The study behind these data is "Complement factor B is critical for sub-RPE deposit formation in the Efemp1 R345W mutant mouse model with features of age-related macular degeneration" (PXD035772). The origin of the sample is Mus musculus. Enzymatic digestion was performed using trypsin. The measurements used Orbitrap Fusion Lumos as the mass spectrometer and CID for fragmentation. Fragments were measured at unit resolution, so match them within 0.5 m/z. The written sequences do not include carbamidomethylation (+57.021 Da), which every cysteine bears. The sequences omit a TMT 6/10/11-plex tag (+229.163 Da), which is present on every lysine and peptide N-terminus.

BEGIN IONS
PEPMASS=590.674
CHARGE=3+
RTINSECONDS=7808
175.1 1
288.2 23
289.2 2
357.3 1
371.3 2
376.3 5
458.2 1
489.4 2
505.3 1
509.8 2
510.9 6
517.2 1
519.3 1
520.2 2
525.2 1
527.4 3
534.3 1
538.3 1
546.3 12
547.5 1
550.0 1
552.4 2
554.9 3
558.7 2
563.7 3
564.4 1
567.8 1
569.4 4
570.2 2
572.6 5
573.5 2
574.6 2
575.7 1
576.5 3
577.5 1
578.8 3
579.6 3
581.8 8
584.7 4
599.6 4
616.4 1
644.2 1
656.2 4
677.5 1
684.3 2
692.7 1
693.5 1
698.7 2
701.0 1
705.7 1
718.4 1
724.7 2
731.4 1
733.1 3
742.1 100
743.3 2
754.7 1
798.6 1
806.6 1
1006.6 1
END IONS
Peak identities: 742.1: b12++, 288.2: y2, 656.2: b10++, 599.6: b9++, 733.1: b12-H2O++, 563.7: b8++, 554.9: b8-H2O++
Peptide: RLLENPSSALGDIR
Chance of being right: 99%
Calculated mass: 1768.9998 Da | Bonds covered: 4 of 13 | From protein: Cartilage intermediate layer protein 2 (Cilp2, D3Z7H8) | Protein positions: 1122-1135 | Order taken from the database: R1-S8, G11-D12, I13-R14